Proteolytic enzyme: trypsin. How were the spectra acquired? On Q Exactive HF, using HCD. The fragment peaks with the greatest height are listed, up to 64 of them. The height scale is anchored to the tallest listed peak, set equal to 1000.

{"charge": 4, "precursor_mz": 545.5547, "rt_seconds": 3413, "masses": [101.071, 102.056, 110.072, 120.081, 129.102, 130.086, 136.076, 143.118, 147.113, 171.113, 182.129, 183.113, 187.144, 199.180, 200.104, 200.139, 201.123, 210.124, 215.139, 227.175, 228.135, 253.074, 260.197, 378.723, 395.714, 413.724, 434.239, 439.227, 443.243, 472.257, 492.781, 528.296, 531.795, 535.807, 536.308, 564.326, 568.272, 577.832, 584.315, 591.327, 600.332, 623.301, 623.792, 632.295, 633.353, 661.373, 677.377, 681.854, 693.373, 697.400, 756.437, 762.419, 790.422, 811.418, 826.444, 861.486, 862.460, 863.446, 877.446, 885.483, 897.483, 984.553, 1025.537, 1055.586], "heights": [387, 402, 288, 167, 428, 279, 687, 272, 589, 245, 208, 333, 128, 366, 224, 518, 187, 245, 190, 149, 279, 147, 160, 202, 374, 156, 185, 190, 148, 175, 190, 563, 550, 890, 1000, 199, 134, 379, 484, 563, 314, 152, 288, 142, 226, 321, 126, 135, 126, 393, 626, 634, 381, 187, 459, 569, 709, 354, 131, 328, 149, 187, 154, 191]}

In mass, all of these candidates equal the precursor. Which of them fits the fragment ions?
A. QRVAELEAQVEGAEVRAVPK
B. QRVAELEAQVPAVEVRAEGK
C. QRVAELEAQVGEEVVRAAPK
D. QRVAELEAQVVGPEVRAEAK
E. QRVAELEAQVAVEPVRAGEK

QRVAELEAQVAVEPVRAGEK, listed as E. Looking at matched b and y ions, we get 11 for A, 11 for B, 12 for C, 11 for D and 17 for E.

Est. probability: 0.98
Matched peaks: 147.113 is y_1 +K, 756.437 is y_7, 378.723 is y_7++, 885.483 is y_8 +E, 443.243 is y_8++, 984.553 is y_9 +V, 492.781 is y_9++, 1055.586 is y_10 +A, 528.296 is y_10++, 577.832 is y_11++ +V, 677.377 is y_13++ +AQ, 584.315 is b_5, 697.400 is b_6 +L, 826.444 is b_7 +E, 413.724 is b_7++, 897.483 is b_8 +A, 1025.537 is b_9 +Q, 129.102 is y_1-H2O, 130.086 is y_1-NH3, 434.239 is y_8-H2O++, 633.353 is y_12-NH3++, 101.071 is a_1, 102.056 is immonium E